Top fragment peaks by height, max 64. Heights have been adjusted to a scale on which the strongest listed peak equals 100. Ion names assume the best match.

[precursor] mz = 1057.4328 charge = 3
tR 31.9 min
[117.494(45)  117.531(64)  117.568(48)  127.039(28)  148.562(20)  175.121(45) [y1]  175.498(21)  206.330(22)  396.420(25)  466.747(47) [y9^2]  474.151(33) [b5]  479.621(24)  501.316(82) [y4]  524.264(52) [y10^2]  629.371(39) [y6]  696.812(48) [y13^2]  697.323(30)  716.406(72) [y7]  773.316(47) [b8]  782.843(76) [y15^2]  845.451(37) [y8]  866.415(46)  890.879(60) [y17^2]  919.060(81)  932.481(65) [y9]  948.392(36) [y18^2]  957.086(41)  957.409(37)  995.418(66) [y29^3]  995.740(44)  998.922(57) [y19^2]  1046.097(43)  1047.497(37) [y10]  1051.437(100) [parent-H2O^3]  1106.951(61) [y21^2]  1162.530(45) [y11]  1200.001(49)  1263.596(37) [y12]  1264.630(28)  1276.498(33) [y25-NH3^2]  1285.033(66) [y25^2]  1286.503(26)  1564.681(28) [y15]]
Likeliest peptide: ADDDGKGNGQTDTDSEGDETDDSESGAPTKR
Certainty: 0.99
Next best: nothing close
Mods: none
Monoisotopic mass: 3169.2675 Da
Matched intensity: 64%
Bond coverage: 19 of 30
Precursor neutral mass: 3169.277 Da
Residues the ladder does not order: A1-D2, D3-G5, G7-N8, G9-Q10, T11-D12, S15-E16, G17-D18, G26-A27, P28-K30

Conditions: Proteolytic enzyme: trypsin. Acquisition: HCD on Orbitrap Exploris 480.